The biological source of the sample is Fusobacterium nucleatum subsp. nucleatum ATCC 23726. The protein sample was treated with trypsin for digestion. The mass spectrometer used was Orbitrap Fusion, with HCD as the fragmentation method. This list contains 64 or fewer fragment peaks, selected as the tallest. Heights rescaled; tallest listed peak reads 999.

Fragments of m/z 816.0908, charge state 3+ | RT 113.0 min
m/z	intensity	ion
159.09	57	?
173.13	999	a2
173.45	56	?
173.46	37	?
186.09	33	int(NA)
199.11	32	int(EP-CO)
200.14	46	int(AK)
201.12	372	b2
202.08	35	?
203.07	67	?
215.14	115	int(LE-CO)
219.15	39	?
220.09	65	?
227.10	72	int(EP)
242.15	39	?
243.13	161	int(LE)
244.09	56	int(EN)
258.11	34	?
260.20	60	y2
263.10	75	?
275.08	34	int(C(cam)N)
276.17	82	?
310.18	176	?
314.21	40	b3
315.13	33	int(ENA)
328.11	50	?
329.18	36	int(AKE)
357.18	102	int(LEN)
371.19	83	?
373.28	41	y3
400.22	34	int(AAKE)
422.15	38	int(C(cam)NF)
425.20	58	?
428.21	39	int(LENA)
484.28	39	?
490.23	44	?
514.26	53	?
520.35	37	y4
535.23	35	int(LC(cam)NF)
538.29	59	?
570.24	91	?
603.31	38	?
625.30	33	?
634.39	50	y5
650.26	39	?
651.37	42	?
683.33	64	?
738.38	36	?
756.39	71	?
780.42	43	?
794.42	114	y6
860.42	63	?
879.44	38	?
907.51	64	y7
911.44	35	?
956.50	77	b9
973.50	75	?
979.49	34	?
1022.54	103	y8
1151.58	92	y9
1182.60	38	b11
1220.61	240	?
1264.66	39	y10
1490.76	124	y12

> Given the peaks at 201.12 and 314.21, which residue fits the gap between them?
Observed 113.09, residue mass 113.08, matched to leucine or isoleucine (L/I).

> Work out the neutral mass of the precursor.
First m/z − 1.00728, then × 3: 2445.251 Da.

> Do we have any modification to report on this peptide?
Yes, carbamidomethylation on C16.

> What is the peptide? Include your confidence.
TVLENAAKEPEIEDLC(cam)NFLIK [near certain]

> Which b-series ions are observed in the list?
b2, b3, b9 and b11.

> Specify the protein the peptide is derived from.
UDP-N-acetylglucosamine 1-carboxyvinyltransferase (murA, Q8RIQ1), residues 183 to 203.